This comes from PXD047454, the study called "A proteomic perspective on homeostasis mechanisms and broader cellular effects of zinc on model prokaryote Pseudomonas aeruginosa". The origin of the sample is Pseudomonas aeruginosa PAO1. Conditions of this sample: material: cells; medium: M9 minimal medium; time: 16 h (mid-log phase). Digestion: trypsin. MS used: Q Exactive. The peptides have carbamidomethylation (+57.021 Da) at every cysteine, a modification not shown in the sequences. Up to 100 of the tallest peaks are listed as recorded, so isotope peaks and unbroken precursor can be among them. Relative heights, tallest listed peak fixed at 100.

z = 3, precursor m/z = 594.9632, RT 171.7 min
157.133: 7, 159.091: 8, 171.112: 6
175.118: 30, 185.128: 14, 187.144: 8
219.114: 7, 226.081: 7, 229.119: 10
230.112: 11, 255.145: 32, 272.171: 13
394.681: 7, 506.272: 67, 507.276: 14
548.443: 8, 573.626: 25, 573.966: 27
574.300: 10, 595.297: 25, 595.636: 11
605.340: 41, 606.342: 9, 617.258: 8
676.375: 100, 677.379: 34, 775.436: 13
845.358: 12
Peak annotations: 175.118: y(1), 272.171: y(2), 506.272: y(4), 605.340: y(5), 676.375: y(6), 775.436: y(7), 185.128: b(2), 617.258: b(6), 255.145: y(2)-NH3, 157.133: a(2), 171.112: internal VA, 229.119: internal DL, 507.276: y(4) 13C, 606.342: y(5) 13C, 677.379: y(6) 13C
Sequences that fit:
  LAADMDLDYVAVSFPR: 0.99
Molecular formula: C80H123N19O25S | Precursor mass error: +1.1 ppm | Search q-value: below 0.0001 | Protein match: Pyruvate kinase (pykA, Q9HW72) | Protein positions: 182-197 | Precursor neutral mass: 1781.868 Da | Order taken from the database: L1-A2, A3-D6, L7-Y9, S13-F14